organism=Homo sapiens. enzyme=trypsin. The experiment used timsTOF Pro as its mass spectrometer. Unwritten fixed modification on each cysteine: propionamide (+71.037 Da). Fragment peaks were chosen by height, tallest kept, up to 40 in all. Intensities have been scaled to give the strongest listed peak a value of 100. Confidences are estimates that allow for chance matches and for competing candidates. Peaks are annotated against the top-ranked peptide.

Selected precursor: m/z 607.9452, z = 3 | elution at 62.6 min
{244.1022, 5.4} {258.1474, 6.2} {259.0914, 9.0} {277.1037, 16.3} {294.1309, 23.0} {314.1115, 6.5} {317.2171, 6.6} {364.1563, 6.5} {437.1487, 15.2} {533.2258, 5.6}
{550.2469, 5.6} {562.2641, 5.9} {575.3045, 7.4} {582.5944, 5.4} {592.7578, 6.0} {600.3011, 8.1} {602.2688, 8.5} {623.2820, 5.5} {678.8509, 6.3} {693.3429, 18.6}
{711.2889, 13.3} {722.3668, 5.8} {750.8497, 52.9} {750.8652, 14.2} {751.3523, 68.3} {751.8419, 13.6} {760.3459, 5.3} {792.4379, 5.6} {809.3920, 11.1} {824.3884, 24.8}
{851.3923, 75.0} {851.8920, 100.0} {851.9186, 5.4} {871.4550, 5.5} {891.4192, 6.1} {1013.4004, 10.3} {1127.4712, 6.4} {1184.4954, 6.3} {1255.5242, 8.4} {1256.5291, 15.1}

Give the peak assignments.
mz,ion
317.22,y3 +AVK
575.30,y5 +EE
722.37,y6 +F
809.39,y7 +S
600.30,y10^2 +RFS
693.34,y12^2 +AD
750.85,y13^2 +D
824.39,y14^2 +F
437.15,b3 +CFD
1013.40,b8
294.13,a2
602.27,precursor-NH3^3
751.35,y13^2 13C

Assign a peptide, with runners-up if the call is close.
1) CFDADRFSSFEEAVK (99%)